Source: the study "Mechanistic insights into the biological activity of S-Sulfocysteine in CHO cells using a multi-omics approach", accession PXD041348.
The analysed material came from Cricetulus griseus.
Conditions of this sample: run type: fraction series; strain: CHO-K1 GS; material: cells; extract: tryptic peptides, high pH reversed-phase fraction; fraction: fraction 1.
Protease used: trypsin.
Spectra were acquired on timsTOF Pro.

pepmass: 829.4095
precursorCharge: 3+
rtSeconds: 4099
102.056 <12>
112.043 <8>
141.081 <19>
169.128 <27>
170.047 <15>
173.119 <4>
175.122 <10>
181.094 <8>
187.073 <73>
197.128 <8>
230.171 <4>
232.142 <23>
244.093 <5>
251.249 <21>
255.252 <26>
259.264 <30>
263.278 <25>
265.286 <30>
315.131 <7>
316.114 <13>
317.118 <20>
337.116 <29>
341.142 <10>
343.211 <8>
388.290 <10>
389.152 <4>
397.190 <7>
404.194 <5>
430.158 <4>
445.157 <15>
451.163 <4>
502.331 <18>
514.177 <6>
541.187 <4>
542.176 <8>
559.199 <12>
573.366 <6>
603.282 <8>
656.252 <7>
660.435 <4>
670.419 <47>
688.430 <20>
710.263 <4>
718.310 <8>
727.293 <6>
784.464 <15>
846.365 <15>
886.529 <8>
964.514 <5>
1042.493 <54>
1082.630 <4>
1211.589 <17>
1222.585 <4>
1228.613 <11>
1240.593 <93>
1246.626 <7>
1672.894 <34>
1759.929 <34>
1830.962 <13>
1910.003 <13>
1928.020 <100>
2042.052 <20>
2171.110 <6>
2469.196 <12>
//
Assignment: [Acetyl]-SGEENPASK[TMTpro]PTPVQDAQGDGR
Confidence: 99%
Molecular formula: C96[13C]7H165N29[15N]2O40 | Theoretical neutral mass: 2485.2006 Da | Backbone bonds with an ion: 15 of 20 | Neutral mass: 2485.207 Da | Residues whose order the peaks leave open: S1-G2, P10-T11, P12-V13, A16-Q17, G18-D19
Identified fragments: 175.12 [y1], 232.14 [y2], 404.19 [y4], 603.28 [y6], 718.31 [y7], 846.37 [y8], 1042.49 [y10], 1240.59 [y12], 1672.89 [y13], 1759.93 [y14], 1830.96 [y15], 1928.02 [y16], 964.51 [y16^2+], 2042.05 [y17], 2171.11 [y18], 187.07 [b2], 316.11 [b3], 445.16 [b4], 559.20 [b5], 656.25 [b6], 727.29 [b7], 1246.63 [b9], 1222.59 [y12-H2O], 1910.00 [y16-H2O], 541.19 [b5-H2O], 542.18 [b5-NH3], 710.26 [b7-NH3], 1228.61 [b9-H2O], 102.06 [a1], 197.13 [PV internal], 244.09 [EN internal], 315.13 [QDA internal], 430.16 [GEEN internal], 688.43 [PASK[TMTpro] internal], 886.53 [PASK[TMTpro]PT internal]